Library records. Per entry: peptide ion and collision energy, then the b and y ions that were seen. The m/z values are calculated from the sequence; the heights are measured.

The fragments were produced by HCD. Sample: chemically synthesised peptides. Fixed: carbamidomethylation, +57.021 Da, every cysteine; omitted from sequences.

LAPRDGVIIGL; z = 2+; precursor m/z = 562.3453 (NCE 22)
1010.599 10 [y10]
992.589 140 [b10]
939.562 230 [y9]
935.567 410 [b9]
822.483 999 [b8]
709.399 200 [b7]
505.803 30 [y10++]
496.798 350 [b10++]
470.285 529 [y9++]
468.287 430 [b9++]
415.292 60 [y4]
411.745 310 [b8++]
355.203 20 [b7++]
302.207 380 [y3]
189.123 430 [y2]
185.128 140 [b2]
132.102 100 [y1]

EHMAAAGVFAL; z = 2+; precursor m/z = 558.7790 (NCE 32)
985.456 60 [b10]
914.419 220 [b9]
850.449 60 [y9]
767.350 999 [b8]
668.282 509 [b7]
611.261 120 [b6]
540.224 110 [b5]
469.186 70 [b4]
457.713 20 [b9++]
398.149 70 [b3]
384.179 60 [b8++]
350.207 40 [y3]
334.645 20 [b7++]
267.109 60 [b2]
203.139 290 [y2]
132.102 180 [y1]

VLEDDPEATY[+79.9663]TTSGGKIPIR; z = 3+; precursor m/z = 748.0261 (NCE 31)
1444.720 50 [y13]
1373.682 100 [y12]
1272.635 90 [y11]
1072.001 80 [y19++]
1029.605 140 [y10]
1015.459 190 [y18++]
950.938 210 [y17++]
928.557 110 [y9]
893.425 150 [y16++]
835.911 999 [y15++]
827.510 80 [y8]
787.385 100 [y14++]
740.478 110 [y7]
722.863 270 [y13++]
687.345 180 [y12++]
683.456 40 [y6]
636.821 70 [y11++]
572.256 60 [b5]
498.340 80 [y4]
457.229 40 [b4]
385.256 460 [y3]
342.202 50 [b3]
213.160 390 [b2]
175.119 80 [y1]

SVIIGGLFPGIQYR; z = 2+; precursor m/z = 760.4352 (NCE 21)
1333.763 20 [y12]
1220.679 200 [y11]
1107.595 659 [y10]
1054.630 30 [b11]
1050.573 260 [y9]
993.552 90 [y8]
880.468 539 [y7]
787.471 220 [b8]
733.399 999 [y6]
667.385 230 [y12++]
640.403 210 [b7]
636.346 40 [y5]
610.843 260 [y11++]
579.325 10 [y4]
554.301 20 [y10++]
527.319 140 [b6]
470.297 110 [b5]
466.241 100 [y3]
413.276 240 [b4]
338.182 40 [y2]
300.192 649 [b3]
187.108 140 [b2]
175.119 20 [y1]

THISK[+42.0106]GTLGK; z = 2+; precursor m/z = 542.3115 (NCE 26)
937.510 50 [b9]
880.489 60 [b8]
845.509 929 [y8]
767.405 60 [b7]
732.425 579 [y7]
666.357 20 [b6]
645.393 70 [y6]
609.336 40 [b5]
491.788 440 [y9++]
475.287 90 [y5]
469.259 10 [b9++]
439.230 30 [b4]
418.266 20 [y4]
384.206 10 [b7++]
352.198 380 [b3]
317.218 60 [y3]
239.114 999 [b2]
204.134 160 [y2]
147.113 50 [y1]

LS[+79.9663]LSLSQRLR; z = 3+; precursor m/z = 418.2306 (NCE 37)
859.511 140 [y7]
772.479 100 [y6]
659.395 250 [y5]
572.363 40 [y4]
486.801 529 [y8++]
444.304 50 [y3]
430.259 999 [y7++]
386.743 300 [y6++]
330.201 210 [y5++]
288.203 220 [y2]
286.685 50 [y4++]
281.090 30 [b2]
175.119 809 [y1]

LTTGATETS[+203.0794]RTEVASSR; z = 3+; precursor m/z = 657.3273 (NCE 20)
928.945 90 [y16++]
878.421 999 [y15++]
827.898 330 [y14++]
799.387 90 [y13++]
763.868 260 [y12++]
726.347 50 [b12++]
713.344 80 [y11++]
648.823 110 [y10++]
648.331 20 [y6]
598.299 60 [y9++]
519.289 20 [y5]
444.245 30 [b5]
373.208 10 [b4]
316.187 10 [b3]
215.139 240 [b2]

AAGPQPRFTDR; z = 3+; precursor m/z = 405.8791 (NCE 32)
572.797 430 [y10++]
537.278 999 [y9++]
508.767 220 [y8++]
460.241 90 [y7++]
396.212 220 [y6++]
391.194 20 [y3]
200.103 20 [b3]
175.119 300 [y1]
143.081 160 [b2]

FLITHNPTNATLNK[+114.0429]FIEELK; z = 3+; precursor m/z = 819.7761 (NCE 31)
1731.928 70 [y14]
1533.827 100 [y12]
1437.749 170 [b13]
1419.784 100 [y11]
1348.747 240 [y10]
1323.706 110 [b12]
1247.699 390 [y9]
1210.621 290 [b11]
1134.615 959 [y8]
1109.574 300 [b10]
1099.566 480 [b18++]
1099.084 270 [y18++]
1042.542 320 [y17++]
1038.537 220 [b9]
1035.044 80 [b17++]
1020.572 400 [y7]
992.018 350 [y16++]
924.494 290 [b8]
923.489 250 [y15++]
866.467 340 [y14++]
840.447 220 [b14++]
823.446 70 [b7]
817.941 100 [y13++]
778.435 999 [y6]
726.393 649 [b6]
710.396 210 [y11++]
631.366 509 [y5]
624.353 230 [y9++]
612.350 90 [b5]
605.814 210 [b11++]
567.811 320 [y8++]
555.291 320 [b10++]
519.772 140 [b9++]
518.282 599 [y4]
475.292 90 [b4]
389.239 230 [y3]
374.244 150 [b3]
261.160 949 [b2]
260.197 579 [y2]
147.113 420 [y1]

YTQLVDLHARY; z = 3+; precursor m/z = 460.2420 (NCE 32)
986.542 410 [y8]
873.458 739 [y7]
774.389 999 [y6]
659.362 619 [y5]
608.328 90 [y10++]
599.322 30 [b10++]
557.804 40 [y9++]
546.278 899 [y4]
506.261 30 [b4]
493.775 330 [y8++]
437.233 450 [y7++]
409.219 769 [y3]
393.177 50 [b3]
387.698 400 [y6++]
338.182 160 [y2]
330.185 549 [y5++]
273.643 569 [y4++]
265.118 240 [b2]
182.081 90 [y1]

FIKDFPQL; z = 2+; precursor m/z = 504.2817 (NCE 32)
876.461 80 [b7]
860.488 70 [y7]
748.403 250 [b6]
747.404 480 [y6]
651.350 999 [b5]
504.282 390 [y4]
389.255 40 [b3]
374.705 110 [b6++]
357.213 410 [y3]
326.179 20 [b5++]
261.160 170 [b2]
260.160 80 [y2]
132.102 320 [y1]

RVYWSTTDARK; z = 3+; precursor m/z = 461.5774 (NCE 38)
793.399 20 [b6]
778.405 230 [y7]
692.352 240 [b5]
691.373 300 [y6]
605.319 290 [b4]
590.326 450 [y5]
489.278 460 [y4]
419.240 919 [b3]
374.251 999 [y3]
346.190 20 [y6++]
303.214 40 [y2]
303.163 40 [b4++]
295.666 60 [y5++]
256.177 250 [b2]
245.143 20 [y4++]
187.629 30 [y3++]
147.113 90 [y1]

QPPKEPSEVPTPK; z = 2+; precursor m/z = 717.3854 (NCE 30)
1208.652 789 [y11]
1190.605 90 [b11]
1111.599 30 [y10]
992.505 20 [b9]
983.504 230 [y9]
854.462 999 [y8]
757.409 20 [y7]
653.356 310 [y12++]
604.830 320 [y11++]
541.334 150 [y5]
442.266 320 [y4]
345.213 50 [y3]
244.166 819 [y2]
226.119 70 [b2]
147.113 80 [y1]